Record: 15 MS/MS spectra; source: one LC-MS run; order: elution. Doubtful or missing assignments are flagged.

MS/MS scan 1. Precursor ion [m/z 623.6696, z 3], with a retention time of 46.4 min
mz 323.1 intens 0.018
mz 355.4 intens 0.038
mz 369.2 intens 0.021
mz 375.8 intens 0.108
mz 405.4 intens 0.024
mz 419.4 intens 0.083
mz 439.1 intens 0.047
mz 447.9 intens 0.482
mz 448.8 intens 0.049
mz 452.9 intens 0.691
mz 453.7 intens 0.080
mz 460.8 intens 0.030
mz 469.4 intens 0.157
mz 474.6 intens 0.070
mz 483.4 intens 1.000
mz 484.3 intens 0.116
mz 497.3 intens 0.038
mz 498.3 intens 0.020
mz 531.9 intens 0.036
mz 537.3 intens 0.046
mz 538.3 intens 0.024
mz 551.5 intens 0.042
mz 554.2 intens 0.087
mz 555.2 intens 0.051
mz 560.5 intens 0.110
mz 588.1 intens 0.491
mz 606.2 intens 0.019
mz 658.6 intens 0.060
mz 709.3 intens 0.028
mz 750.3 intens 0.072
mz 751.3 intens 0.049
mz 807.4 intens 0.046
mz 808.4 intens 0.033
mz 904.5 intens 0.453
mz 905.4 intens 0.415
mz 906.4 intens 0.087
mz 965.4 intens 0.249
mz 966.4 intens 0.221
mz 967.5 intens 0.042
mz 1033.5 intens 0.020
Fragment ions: y5 (497.3); y6 +G (554.2); y8 +PV (750.3); y8 2+ (375.8); y9 +G (807.4); y10 +P (904.5); y10 2+ (452.9); b3 +(tmt)-GLH (537.3); b5 +GD (709.3); b6 2+ +Q (419.4); b7 2+ +G (447.9); b8 +A (965.4); b8 2+ (483.4); b9 2+ +P (531.9); b10 2+ +G (560.5)
Peptide call: (tmt)-GLHGDQGAPGPVGPAGPR
Assignment confidence: 99%
Error: +0.7 ppm | Measured neutral mass: 1867.987 Da

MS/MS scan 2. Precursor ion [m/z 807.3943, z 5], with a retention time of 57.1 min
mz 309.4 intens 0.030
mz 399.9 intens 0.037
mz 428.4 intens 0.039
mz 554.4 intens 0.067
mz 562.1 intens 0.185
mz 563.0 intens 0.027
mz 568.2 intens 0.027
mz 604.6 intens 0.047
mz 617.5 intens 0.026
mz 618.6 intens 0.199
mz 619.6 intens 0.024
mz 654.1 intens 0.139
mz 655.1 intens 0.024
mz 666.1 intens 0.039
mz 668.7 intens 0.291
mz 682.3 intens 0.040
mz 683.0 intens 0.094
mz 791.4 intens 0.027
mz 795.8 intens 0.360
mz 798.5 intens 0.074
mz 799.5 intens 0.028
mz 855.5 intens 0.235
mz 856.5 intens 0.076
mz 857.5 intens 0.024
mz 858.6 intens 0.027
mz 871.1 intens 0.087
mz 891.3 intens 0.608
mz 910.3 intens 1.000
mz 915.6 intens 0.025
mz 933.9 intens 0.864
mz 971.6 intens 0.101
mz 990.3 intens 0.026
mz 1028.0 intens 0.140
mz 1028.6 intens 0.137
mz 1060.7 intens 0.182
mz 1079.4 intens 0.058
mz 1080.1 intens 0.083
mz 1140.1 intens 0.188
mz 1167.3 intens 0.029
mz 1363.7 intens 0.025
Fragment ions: y4 (617.5); y4 2+ (309.4); y12 2+ (666.1); y25 3+ (858.6); y29 3+ (971.6); y30 3+ +G (990.3); y31 3+ +P(ox) (1028.0); y33 3+ +GP (1079.4); b4 (554.4); b6 +PM(ox) (798.5); b7 +G (855.5); b10 2+ +PP(ox)G (562.1); b11 2+ +L (618.6); b12 2+ +A (654.1); b13 +G (1363.7); b23 2+ (1167.3); y23-H2O 3+ (795.8); b6 isotope (799.5); b7 isotope (856.5)
Peptide call: (tmt)-GPP(ox)GPM(ox)GPP(ox)GLAGPP(ox)GESGREGSP(ox)GAEGSP(ox)GRDGAP(ox)GAK(tmt)
Assignment confidence: 30%
Measured neutral mass: 4031.935 Da

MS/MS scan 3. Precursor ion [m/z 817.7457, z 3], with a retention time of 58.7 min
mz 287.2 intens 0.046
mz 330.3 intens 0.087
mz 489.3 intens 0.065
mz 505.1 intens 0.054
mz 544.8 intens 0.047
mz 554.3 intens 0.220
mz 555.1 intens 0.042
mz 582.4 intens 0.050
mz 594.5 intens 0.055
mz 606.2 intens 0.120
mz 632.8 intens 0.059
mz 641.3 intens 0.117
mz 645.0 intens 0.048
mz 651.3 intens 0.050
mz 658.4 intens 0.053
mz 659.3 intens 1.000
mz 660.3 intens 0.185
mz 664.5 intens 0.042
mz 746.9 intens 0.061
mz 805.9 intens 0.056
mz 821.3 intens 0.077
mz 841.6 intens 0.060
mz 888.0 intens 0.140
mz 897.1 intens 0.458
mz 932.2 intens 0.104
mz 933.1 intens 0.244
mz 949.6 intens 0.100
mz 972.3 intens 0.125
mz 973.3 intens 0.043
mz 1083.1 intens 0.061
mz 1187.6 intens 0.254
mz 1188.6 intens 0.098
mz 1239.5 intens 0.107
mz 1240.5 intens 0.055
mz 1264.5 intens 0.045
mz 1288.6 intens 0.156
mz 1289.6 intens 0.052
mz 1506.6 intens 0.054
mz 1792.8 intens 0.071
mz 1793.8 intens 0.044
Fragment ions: y2 +P(ox)K(tmt) (489.3); y4 +P(ox)G (659.3); y4 2+ (330.3); y9 2+ (582.4); y10 +T (1264.5); y10 2+ (632.8); y17 2+ (949.6); y20 2+ +PP(ox)G (1083.1); b1 +(tmt)-G (287.2); b4 +PP(ox)G (554.3); b5 +P (651.3); b7 +P(ox)G (821.3); b10 2+ +PP(ox)G (544.8); b11 +V (1187.6); b11 2+ (594.5); b12 +T (1288.6); b12 2+ (645.0); b14 2+ +GM(ox) (746.9); b17 +DGQ (1792.8); b17 2+ (897.1); y4-H2O (641.3); b13-H2O 2+ (664.5); b17-H2O 2+ (888.0); b4 isotope (555.1); y4 isotope (660.3); b11 isotope (1188.6); b12 isotope (1289.6); b17 isotope (1793.8)
Peptide call: (tmt)-GPP(ox)GPP(ox)GPP(ox)GVTGM(ox)DGQP(ox)GP(ox)K(tmt)
Assignment confidence: 30%
Measured neutral mass: 2450.215 Da

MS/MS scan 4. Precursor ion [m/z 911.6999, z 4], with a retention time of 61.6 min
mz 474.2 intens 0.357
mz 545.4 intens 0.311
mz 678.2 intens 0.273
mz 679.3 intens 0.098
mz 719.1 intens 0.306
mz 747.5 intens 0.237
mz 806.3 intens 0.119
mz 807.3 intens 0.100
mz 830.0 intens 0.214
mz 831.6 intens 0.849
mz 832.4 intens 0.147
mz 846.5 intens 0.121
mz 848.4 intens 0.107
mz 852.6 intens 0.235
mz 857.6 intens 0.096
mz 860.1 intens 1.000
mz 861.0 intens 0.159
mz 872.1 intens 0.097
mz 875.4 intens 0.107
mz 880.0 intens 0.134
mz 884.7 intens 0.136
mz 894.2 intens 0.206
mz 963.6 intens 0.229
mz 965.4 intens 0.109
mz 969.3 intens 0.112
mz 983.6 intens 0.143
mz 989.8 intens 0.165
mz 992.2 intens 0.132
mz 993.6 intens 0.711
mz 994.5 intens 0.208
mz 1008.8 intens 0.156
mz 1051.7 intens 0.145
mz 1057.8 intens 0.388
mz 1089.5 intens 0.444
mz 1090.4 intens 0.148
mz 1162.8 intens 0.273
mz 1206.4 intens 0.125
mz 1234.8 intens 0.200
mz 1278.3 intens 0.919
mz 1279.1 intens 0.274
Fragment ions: y4 (474.2); y6 +GM(ox) (678.2); y7 +Q (806.3); y10 +P(ox)GL (1089.5); y10 2+ (545.4); y17 2+ (830.0); y20 2+ +PP(ox)G (963.6); y21 2+ +G (992.2); y29 3+ (969.3); b9 (965.4); b12 2+ +GGK(tmt) (719.1); b13 2+ +G (747.5); b15 2+ +PA (831.6); b16 2+ +G (860.1); b19 2+ +PP(ox)G (993.6); b23 2+ (1162.8); b24 2+ +S (1206.4); b25 2+ +G (1234.8); b26 2+ +S (1278.3); y6 isotope (679.3); y10 isotope (1090.4)
Peptide call: (tmt)-GGAGPP(ox)GPEGGK(tmt)GPAGPP(ox)GPP(ox)GASGSP(ox)GLQGM(ox)P(ox)GER
Assignment confidence: 35%
Measured neutral mass: 3642.770 Da

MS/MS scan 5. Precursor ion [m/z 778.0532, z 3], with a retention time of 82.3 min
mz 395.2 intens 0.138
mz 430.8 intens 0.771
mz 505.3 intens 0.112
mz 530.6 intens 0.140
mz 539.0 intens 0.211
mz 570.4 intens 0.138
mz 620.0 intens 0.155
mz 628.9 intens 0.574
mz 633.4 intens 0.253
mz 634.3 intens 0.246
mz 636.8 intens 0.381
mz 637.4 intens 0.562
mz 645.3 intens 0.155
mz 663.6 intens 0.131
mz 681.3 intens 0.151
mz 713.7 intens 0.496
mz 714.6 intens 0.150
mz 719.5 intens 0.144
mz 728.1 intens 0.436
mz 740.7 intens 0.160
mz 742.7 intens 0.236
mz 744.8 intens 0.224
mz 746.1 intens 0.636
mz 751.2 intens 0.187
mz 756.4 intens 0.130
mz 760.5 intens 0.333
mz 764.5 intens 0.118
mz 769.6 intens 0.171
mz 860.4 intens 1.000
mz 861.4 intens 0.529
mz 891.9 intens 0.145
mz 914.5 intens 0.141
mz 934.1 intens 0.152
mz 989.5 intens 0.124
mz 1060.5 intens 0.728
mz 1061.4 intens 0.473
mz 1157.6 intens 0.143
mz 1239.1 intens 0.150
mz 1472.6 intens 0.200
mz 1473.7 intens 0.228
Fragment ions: y2 +EK(tmt) (505.3); y5 +PEE (860.4); y5 2+ (430.8); y6 +E (989.5); y7 2+ +S (539.0); y9 2+ +PV (636.8); y11 2+ +QT (751.2); b7 (1060.5); b8 +P (1157.6); b9 2+ +V (628.9); b11 +SE (1472.6); b14 2+ +PEE (914.5); b8-H2O 2+ (570.4); b9-H2O 2+ (620.0); b11-H2O 2+ (728.1); y5 isotope (861.4); b7 isotope (1061.4); b11 isotope (1473.7)
Peptide call: (tmt)-EVEN(deam)EQTPVSEPEEEK(tmt)
Assignment confidence: 80%
Other candidates: (tmt)-EVENEQ(deam)TPVSEPEEEK(tmt) 10%
Localization is not certain.
Measured neutral mass: 2331.138 Da

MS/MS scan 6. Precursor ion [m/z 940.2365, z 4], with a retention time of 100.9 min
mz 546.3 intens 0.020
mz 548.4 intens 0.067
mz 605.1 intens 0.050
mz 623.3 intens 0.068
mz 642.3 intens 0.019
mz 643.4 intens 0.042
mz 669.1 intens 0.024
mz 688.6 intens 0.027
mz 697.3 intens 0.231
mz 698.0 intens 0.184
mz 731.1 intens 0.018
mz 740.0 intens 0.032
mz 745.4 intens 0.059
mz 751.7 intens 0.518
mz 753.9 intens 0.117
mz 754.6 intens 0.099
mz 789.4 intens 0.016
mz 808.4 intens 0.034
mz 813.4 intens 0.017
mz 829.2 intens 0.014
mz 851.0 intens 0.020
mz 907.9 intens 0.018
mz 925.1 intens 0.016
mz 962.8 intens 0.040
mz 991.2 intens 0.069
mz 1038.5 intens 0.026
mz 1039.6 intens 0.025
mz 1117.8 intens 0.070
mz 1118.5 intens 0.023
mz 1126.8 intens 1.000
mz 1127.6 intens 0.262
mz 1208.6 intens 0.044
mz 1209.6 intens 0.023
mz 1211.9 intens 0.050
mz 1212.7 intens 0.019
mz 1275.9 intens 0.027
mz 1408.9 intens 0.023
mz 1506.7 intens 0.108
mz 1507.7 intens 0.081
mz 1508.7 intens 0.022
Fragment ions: y16 2+ (991.2); y19 2+ +P(ox)GT (1126.8); y19 3+ (751.7); y21 2+ +GI (1211.9); y22 2+ +Q (1275.9); b4 (546.3); b7 +PP(ox)G (813.4); b9 +PQ (1038.5); b11 +GL (1208.6); b13 2+ +QG (697.3); b14 +I (1506.7); b14 2+ (753.9); b26 2+ (1408.9); y19-H2O 2+ (1117.8); b11 isotope (1209.6); b14 isotope (1507.7)
Peptide call: (tmt)-GDSGPP(ox)GPQGLQGIP(ox)GTGGPP(ox)GENGK(tmt)P(ox)GEP(ox)GPK(tmt)
Assignment confidence: 25%
Other candidates: (tmt)-GDSGPP(ox)GPQGLQGIP(ox)GTGGP(ox)P(ox)GENGK(tmt)PGEP(ox)GPK(tmt) 5%
Localization is not certain.
Measured neutral mass: 3756.917 Da

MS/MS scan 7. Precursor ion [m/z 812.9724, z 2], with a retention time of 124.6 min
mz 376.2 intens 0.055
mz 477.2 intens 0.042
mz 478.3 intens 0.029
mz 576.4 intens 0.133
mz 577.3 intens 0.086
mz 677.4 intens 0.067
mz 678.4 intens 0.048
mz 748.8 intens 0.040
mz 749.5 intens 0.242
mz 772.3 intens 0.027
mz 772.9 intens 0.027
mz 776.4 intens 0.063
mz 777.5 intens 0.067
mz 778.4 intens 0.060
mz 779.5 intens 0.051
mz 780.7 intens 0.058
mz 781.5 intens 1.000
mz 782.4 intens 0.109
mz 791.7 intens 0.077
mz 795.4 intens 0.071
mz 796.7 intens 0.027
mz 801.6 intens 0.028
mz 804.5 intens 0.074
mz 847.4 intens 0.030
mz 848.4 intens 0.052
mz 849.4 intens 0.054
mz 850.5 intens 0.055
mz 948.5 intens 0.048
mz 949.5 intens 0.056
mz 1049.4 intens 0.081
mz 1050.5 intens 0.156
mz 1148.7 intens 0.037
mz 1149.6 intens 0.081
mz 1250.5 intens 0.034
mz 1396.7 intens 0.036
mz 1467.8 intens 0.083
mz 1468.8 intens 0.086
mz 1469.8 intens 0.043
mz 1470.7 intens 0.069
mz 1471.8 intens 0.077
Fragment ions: y1 +K(tmt) (376.2); y3 +VT (576.4); y6 +ASD (849.4); y7 +V (948.5); b4 (677.4); b5 +V (776.4); b6 +A (847.4); b8 +SD (1049.4)
Peptide call: (tmt)-GW(kyn)SIVASDVTK(tmt)
Assignment confidence: 85%
Error: +4.0 ppm | Measured neutral mass: 1623.930 Da

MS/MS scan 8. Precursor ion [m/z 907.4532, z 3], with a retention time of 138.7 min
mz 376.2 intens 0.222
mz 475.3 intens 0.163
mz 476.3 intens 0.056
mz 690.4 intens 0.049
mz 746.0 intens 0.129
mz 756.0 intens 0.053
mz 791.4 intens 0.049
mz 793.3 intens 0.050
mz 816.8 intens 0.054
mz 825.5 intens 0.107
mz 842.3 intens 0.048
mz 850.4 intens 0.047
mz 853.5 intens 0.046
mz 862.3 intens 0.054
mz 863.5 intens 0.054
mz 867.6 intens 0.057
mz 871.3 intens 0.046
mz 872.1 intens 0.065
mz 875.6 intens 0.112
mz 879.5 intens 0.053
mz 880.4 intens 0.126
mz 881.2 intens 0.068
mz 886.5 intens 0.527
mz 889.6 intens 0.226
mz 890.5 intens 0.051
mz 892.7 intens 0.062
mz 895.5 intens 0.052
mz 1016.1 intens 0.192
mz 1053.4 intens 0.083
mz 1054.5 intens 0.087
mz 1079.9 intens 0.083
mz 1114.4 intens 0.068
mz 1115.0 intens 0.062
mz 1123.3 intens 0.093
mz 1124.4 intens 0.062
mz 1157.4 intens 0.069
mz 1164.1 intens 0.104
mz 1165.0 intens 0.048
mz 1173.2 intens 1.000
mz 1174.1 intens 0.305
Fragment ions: y1 +K(tmt) (376.2); y2 +V (475.3); y4 +SQ (690.4); y5 +T (791.4); y7 +FD (1053.4); b17 2+ (1016.1); b20 2+ +SQV (1173.2); b6-NH3 (842.3); b9-NH3 (1157.4); b14-H2O 2+ (825.5); b19-H2O 2+ (1114.4); b20-H2O 2+ (1164.1); y2 isotope (476.3)
Peptide call: (tmt)-DLN(deam)SQADSLM(ox)TSSAFDTSQVK(tmt)
Assignment confidence: 55%
Other candidates: (tmt)-DLNSQ(deam)ADSLM(ox)TSSAFDTSQVK(tmt) 15%; (tmt)-DLNSQADSLM(ox)TSSAFDTSQVK(tmt) with an M+1 precursor 10%
Measured neutral mass: 2719.338 Da

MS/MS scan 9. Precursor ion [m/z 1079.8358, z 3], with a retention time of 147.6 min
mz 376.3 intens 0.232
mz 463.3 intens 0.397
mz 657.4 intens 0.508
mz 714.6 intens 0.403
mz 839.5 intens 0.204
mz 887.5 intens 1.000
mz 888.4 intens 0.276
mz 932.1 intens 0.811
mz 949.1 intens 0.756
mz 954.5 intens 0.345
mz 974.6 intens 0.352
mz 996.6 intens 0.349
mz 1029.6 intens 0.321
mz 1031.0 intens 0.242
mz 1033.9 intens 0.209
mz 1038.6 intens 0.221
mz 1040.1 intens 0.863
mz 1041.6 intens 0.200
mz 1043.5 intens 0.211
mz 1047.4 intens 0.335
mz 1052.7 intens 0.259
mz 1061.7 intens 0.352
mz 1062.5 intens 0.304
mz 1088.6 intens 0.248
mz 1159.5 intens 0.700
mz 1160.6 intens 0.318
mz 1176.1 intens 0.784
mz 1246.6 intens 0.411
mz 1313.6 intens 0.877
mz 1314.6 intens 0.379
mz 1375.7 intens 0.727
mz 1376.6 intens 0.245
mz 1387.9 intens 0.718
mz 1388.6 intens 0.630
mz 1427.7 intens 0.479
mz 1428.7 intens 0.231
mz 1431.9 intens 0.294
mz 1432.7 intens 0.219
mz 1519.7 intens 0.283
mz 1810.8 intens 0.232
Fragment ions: y1 +K(tmt) (376.3); y2 +S (463.3); y5 +DNF (839.5); y6 +D (954.5); y9 +PFD (1313.6); y10 +N (1427.7); y10 2+ (714.6); y14 2+ (932.1); y15 2+ +E (996.6); y16 2+ +S (1040.1); y19 2+ +SNA (1176.1); b6 (887.5); b7 +S (974.6); b8 +N (1088.6); b9 +A (1159.5); b10 +S (1246.6); b11 +E (1375.7); b13 +GS (1519.7); b15 +TW(kyn) (1810.8); b23 2+ (1387.9); b24 2+ +S (1431.9); y16-H2O 2+ (1031.0); y9 2+ or b4-NH3 (657.4); b6 isotope (888.4); b9 isotope (1160.6); b11 isotope (1376.6); y10 isotope (1428.7)
Peptide call: (tmt)-TSQQNVSNASEGSTW(kyn)NPFDDDNFSK(tmt)
Assignment confidence: 85%
Error: -1.4 ppm | Measured neutral mass: 3236.486 Da

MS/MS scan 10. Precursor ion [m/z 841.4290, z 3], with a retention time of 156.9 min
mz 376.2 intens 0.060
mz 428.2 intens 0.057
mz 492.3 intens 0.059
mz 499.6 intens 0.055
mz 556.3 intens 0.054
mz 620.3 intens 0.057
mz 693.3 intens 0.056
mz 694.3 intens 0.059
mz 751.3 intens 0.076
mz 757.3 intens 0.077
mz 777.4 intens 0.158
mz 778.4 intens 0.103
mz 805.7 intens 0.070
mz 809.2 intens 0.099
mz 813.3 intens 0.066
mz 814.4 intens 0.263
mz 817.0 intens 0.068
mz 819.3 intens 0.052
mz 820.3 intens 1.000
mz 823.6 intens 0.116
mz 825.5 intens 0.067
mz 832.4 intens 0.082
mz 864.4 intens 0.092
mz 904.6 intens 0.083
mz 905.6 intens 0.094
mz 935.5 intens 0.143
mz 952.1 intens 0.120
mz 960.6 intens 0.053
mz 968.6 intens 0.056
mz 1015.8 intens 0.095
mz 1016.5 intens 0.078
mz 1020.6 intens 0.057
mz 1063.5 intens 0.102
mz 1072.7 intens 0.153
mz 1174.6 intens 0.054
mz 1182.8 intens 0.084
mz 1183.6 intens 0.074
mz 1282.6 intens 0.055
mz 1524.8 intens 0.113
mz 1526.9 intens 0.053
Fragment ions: y4 (492.3); y5 +Q (620.3); y6 +H (757.3); b4 (694.3); b5 +G (751.3); b5 2+ (376.2); b6 +L (864.4); b7 +A (935.5); b8 +Q (1063.5); b11 +QW(diox)D (1524.8); b14 2+ +QLH (952.1); b15 2+ +Q (1015.8); b16 2+ +L (1072.7)
Peptide call: (tmt)-YSTIGLAQQW(diox)DQLHQLGM(ox)R
Assignment confidence: 80%
Measured neutral mass: 2521.265 Da

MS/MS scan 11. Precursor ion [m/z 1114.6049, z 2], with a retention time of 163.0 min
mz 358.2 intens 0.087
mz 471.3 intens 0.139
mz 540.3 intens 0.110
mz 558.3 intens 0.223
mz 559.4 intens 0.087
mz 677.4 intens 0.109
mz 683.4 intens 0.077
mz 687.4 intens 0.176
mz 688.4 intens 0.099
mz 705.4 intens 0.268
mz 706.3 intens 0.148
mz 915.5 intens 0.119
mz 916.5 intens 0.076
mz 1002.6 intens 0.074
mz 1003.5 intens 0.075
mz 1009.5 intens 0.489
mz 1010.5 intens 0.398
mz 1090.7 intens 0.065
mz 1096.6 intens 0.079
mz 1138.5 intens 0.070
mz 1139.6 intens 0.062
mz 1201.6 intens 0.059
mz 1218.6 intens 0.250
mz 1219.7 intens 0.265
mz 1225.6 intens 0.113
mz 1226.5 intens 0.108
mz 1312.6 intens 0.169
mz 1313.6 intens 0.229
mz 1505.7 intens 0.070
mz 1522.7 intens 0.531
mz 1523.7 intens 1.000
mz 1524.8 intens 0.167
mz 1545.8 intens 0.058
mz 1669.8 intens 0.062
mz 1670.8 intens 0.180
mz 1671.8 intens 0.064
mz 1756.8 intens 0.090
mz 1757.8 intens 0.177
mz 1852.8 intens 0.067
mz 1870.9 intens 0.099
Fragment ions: y4 (683.4); y7 +PTQ (1009.5); y8 +E (1138.5); y9 +S (1225.6); y10 +S (1312.6); y12 +PL (1522.7); y13 +F (1669.8); y14 +S (1756.8); b1 +(tmt)-Q (358.2); b2 +L (471.3); b3 +S (558.3); b4 +F (705.4); b6 +PL (915.5); b7 +S (1002.6); b9 +SE (1218.6); y12-NH3 (1505.7); y15-NH3 (1852.8); b3-H2O (540.3); b4-H2O (687.4); b9-NH3 (1201.6); b14-H2O (1670.8); a4 (677.4); b3 isotope (559.4); b4 isotope (706.3); b6 isotope (916.5); y7 isotope (1010.5); y8 isotope (1139.6); y9 isotope (1226.5)
Peptide call: (tmt)-QLSFPLSSEPTQGSYK(tmt) with an M+1 precursor
Assignment confidence: 98%
Measured neutral mass: 2227.195 Da (M+1 peak)

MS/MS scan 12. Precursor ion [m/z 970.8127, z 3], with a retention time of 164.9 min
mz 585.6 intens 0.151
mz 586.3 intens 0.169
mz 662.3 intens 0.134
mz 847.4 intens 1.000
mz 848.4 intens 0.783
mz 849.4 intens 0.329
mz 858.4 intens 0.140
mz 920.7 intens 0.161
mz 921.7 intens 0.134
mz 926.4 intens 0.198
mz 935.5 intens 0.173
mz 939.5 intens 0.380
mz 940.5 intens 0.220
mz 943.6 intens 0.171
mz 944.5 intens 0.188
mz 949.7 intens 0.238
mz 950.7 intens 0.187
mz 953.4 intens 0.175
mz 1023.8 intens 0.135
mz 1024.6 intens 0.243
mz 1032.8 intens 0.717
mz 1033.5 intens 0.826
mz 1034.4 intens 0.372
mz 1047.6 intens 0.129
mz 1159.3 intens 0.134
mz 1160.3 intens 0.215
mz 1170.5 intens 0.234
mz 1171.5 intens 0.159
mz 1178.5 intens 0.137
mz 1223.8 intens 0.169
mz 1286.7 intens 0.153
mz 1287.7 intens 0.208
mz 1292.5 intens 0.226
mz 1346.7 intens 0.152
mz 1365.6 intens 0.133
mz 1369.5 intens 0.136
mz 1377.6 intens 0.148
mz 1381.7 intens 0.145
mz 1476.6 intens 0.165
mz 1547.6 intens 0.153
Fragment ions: y7 (847.4); y9 +AD (1033.5); y10 +H (1170.5); b4 (662.3); b9 (1178.5); b15 2+ (939.5); b17 2+ +AD (1032.8); b20 2+ +GPV (1159.3); b8-H2O (1047.6); b11-H2O (1346.7); y9 isotope (1034.4); y10 isotope (1171.5)
Peptide call: (tmt)-VFGETTNSLSVAW(kyn)DHADGPVQQYR
Assignment confidence: 35%
Measured neutral mass: 2909.416 Da

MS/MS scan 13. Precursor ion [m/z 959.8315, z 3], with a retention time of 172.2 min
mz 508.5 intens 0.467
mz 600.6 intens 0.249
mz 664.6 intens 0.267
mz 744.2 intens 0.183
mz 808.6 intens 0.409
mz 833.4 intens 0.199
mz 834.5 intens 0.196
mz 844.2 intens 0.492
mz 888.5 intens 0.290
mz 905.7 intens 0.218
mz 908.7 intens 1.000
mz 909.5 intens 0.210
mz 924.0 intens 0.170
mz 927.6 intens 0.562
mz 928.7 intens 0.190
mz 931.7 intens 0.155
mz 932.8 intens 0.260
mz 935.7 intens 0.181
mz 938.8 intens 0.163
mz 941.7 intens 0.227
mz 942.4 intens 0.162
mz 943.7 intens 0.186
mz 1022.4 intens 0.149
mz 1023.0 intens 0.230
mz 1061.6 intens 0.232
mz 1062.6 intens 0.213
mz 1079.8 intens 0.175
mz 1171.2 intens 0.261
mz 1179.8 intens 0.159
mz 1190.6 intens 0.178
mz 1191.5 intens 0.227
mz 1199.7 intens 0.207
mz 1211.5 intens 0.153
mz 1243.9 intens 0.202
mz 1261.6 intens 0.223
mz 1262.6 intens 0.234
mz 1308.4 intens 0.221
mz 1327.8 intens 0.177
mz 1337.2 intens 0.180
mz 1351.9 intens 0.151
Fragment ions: y7 (833.4); y9 +VE (1061.6); y10 +E (1190.6); y11 +A (1261.6); y16 2+ (931.7); b5 2+ (508.5); b7 +LA (1199.7); b7 2+ (600.6); b8 +Q (1327.8); b8 2+ (664.6); b10 2+ +C(cam)Q (808.6); b11 2+ +A (844.2); b12 2+ +E (908.7); b14 2+ +VE (1023.0); b15 2+ +N (1079.8); b17 2+ +SI (1179.8); b18 2+ +Q (1243.9); b19 2+ +E (1308.4); b20 2+ +S (1351.9)
Peptide call: (tmt)-K(tmt)LEADLAQC(cam)QAEVENSIQESR with an M+1 precursor
Assignment confidence: 85%
Measured neutral mass: 2876.473 Da (M+1 peak)

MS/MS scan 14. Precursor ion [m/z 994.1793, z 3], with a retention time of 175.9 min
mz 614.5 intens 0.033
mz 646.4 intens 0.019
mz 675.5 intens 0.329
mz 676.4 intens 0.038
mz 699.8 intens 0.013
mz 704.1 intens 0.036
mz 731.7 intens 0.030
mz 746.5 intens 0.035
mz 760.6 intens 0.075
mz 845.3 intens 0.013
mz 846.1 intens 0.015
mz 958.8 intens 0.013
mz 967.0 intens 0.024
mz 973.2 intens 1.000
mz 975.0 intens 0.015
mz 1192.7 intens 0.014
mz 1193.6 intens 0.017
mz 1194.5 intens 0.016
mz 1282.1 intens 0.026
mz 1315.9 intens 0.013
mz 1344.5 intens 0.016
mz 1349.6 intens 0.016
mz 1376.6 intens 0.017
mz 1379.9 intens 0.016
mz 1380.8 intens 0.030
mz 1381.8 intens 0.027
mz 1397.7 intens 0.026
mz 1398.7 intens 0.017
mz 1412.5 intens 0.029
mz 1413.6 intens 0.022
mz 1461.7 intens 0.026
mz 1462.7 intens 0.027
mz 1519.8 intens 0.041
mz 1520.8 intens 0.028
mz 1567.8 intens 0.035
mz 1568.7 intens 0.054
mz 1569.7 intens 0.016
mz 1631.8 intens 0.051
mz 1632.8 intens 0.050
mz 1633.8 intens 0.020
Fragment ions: y13 (1461.7); y13 2+ (731.7); y15 +GL (1631.8); b12 2+ (675.5); b13 2+ +G (704.1); b14 +L (1519.8); b14 2+ (760.6); y13 isotope (1462.7); b14 isotope (1520.8)
Peptide call: (tmt)-GPP(ox)GRP(ox)GLP(ox)GADGLP(ox)GPP(ox)GTM(ox)LMLPFR
Assignment confidence: 30%
Measured neutral mass: 2979.516 Da

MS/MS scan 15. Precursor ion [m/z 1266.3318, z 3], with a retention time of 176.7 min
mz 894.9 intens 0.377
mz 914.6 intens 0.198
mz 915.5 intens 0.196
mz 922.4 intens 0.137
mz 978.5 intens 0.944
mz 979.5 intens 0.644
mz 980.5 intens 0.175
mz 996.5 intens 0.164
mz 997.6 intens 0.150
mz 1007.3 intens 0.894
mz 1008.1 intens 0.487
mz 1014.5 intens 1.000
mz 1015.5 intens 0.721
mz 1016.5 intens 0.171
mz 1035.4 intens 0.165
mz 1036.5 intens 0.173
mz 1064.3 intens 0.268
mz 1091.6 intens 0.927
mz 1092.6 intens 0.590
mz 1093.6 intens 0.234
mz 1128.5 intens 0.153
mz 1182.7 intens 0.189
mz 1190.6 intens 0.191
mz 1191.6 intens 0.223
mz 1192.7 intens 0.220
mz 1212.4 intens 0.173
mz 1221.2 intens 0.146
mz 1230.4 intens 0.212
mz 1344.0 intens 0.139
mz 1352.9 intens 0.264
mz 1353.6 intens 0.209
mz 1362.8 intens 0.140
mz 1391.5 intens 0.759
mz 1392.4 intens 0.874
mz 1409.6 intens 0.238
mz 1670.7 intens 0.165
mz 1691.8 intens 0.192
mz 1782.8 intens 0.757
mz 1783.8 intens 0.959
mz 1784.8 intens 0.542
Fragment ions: y7 (978.5); y8 +L (1091.6); y9 +V (1190.6); y11 +TA (1362.8); y17 2+ (1007.3); y19 2+ +EL (1128.5); y24 2+ (1391.5); b8 (1014.5); b10 +PA (1182.7); b15 (1782.8); b24 2+ (1352.9); b25 2+ +L (1409.6); b8-H2O (996.5); y7 isotope (979.5); b8 isotope (1015.5); y8 isotope (1092.6); b15 isotope (1783.8)
Peptide call: (tmt)-PGEATETVPATEQELPQPQAETAVLPM(ox)SSALK(tmt) with an M+2 precursor
Assignment confidence: 50%
Other candidates: (tmt)-PGEATETVPATEQELPQPQAETAVLP(ox)MSSALK(tmt) with an M+2 precursor 15%; (tmt)-PGEATETVPATEQELPQPQ(deam)AETAVLPM(ox)SSALK(tmt) with an M+1 precursor 15%
Measured neutral mass: 3795.974 Da (M+2 peak)

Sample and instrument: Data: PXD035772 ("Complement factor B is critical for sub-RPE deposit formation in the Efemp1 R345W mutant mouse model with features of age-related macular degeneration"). The sample originates from Mus musculus. Whole eyes minus lens; reduction, alkylation, ethanol-chloroform precipitation, trypsin digestion, TMT11 labelling, pooled, high-pH reversed-phase fractionation into 12 fractions, SPS-MS3 on Orbitrap Fusion Lumos. Protein cleavage by trypsin. The fragmentation method was CID, and the measurements were made on Orbitrap Fusion Lumos. Expect fragment mass errors of up to 0.5 m/z.